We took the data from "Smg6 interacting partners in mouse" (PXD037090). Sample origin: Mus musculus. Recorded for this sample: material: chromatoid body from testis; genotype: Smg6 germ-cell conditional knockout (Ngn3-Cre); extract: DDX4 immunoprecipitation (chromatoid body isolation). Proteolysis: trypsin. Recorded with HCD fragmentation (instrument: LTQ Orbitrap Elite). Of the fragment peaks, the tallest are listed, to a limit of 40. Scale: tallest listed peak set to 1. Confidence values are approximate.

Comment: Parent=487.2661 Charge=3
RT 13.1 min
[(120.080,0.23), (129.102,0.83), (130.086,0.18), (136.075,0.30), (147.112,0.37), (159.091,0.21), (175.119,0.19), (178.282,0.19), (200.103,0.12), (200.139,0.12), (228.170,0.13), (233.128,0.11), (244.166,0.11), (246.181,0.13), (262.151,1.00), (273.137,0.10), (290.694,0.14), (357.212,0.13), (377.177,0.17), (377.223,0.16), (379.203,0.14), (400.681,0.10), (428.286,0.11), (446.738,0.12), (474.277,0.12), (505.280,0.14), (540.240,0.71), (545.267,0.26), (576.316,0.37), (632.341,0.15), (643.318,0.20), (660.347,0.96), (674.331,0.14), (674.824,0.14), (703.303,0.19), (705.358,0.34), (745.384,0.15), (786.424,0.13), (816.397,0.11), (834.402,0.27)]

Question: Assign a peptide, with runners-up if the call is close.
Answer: VKLSPTEEAQMVK [0.99]

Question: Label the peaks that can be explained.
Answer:
mz,ion
147.112,y1
246.181,y2
377.223,y3
505.280,y4
576.316,y5
705.358,y6
834.402,y7
228.170,b2
428.286,b4
129.102,y1-18
130.086,y1-17
816.397,y7-18
Likely also present: FLRENPYYDSR (3+, m/z 487.24): y1 175.119, y2 262.151, y3 377.177, y4 540.240, b5 660.347, y5 703.303